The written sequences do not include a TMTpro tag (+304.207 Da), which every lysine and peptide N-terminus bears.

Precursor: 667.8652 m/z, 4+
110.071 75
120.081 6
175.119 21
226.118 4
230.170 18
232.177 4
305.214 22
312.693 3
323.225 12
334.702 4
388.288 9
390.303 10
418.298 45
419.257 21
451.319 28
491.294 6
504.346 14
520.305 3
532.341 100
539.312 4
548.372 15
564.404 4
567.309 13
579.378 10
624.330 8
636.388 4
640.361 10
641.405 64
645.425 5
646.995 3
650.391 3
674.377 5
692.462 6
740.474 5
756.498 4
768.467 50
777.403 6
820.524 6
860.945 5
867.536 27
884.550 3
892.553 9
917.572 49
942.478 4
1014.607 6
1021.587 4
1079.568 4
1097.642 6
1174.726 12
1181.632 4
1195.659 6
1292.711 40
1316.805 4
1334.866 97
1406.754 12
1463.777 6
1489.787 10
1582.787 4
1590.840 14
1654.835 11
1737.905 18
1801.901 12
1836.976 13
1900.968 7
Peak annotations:
175.119  y1 +R
892.553  y5
1021.587  y6 +E
1195.659  y8 +SS
1292.711  y9 +P
1406.754  y10 +N
777.403  y11 2+ +M(ox)
1654.835  y12 +T
1801.901  y13 +F
1900.968  y14 +V
419.257  b1 +N
532.341  b2 +L
768.467  b4 +HV
867.536  b5 +V
1014.607  b6 +F
1489.787  y11-CH4SO
1590.840  y12-CH4SO
1737.905  y13-CH4SO
1836.976  y14-CH4SO
942.478  y14-NH3 2+
1097.642  b7-H2O
1181.632  b16-NH3 2+
504.346  a2
641.405  a3
740.474  a4
110.071  imm. H
120.081  imm. F
305.214  intact tag
Top candidate: NLHVVFTM(ox)NPSSEGLKDR [0.99]
Molecular formula: C104[13C]14H192N28[15N]4O35S | Mass error: +0.6 ppm | Matched intensity: 58% | Cleavages seen: 12 of 17 | Protein's organism: Mus musculus | Observed mass: 2667.432 Da | Residues whose order the peaks leave open: H3-V4, G14-D17

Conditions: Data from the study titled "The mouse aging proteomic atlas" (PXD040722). This sample is of Mus musculus origin. The sample: strain: C57BL/6J; genotype: wild type; mixed in run: ages 6, 15, 24 and 30 months. The protease here was trypsin. Spectra were acquired on Orbitrap Fusion Lumos.